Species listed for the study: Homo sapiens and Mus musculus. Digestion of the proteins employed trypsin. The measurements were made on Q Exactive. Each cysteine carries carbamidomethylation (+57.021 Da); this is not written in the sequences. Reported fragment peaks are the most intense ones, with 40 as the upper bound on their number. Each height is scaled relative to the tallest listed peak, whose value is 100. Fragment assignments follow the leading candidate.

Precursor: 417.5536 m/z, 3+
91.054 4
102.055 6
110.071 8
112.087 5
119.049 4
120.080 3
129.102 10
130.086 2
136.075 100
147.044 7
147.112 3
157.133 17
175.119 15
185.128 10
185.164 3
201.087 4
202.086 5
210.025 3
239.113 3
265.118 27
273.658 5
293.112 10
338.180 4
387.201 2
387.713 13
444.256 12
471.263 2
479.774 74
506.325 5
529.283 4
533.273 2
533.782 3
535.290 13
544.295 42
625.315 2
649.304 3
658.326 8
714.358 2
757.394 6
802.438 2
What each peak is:
ion	m/z
immonium E	102.06
immonium R-NH3	112.09
immonium Y	136.08
internal AL-CO	157.13
y1	175.12
internal AL	185.13
internal EA	201.09
a2	265.12
y4 2+	273.66
b2	293.11
y5 2+	338.18
y6 2+	387.71
y7 2+	444.26
y8-NH3 2+	471.26
y8 2+	479.77
y4-NH3	529.28
y9-H2O 2+	535.29
y9 2+	544.30
y5-NH3	658.33
y6-NH3	757.39
Proposed peptide: YEALVETNRR [99%]
Modifications: none
Calculated monoisotopic mass: 1249.6415 Da
Precursor mass error: -2.0 ppm
Intensity explained: 83%
Bond coverage: 7 of 9
Cleavage: one end was not made by the enzyme
Order taken from the database: T7-R9